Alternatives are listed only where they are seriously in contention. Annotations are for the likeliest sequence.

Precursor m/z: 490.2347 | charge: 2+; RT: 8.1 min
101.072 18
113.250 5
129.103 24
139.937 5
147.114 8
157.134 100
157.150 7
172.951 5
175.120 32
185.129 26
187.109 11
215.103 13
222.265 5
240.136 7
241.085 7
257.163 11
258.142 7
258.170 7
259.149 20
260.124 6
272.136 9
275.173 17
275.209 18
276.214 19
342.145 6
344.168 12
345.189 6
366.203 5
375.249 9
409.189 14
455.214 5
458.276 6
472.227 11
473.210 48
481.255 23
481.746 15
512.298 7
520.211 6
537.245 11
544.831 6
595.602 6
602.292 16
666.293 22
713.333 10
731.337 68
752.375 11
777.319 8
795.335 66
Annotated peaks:
ion	m/z
imm Q	101.07
a2	157.13
y1	175.12
b2	185.13
y4-H2O 2+	260.12
y3-CH4SO	345.19
y3	409.19
y4	537.25
y5-CH4SO	602.29
y5	666.29
y6-CH4SO	731.34
y6-H2O	777.32
y6	795.34
Suggested sequence: AIEEQSM(ox)R
P(correct): 90%
Competing matches: nothing close
Mods: oxidation on M7
Elemental formula: C38H66N12O16S
Theoretical neutral mass: 978.4440 Da
Matched intensity: 50%
Order not shown by the fragments: A1-I2, S6-M7

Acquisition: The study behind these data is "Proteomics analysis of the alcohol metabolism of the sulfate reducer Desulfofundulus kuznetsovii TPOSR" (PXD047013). Source species: Desulfofundulus sp. TPOSR. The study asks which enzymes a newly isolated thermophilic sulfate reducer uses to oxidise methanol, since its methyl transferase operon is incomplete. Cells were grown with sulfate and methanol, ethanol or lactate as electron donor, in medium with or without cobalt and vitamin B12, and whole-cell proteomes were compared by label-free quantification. Sample conditions: strain: TPOSR (DSM 110707); genome: GCF_011393055.1; material: cells; treatment: lactate (20 mM) as electron donor; time: mid-exponential phase. enzyme=trypsin. Instrument used: Orbitrap Exploris 480. Fragmentation used: HCD.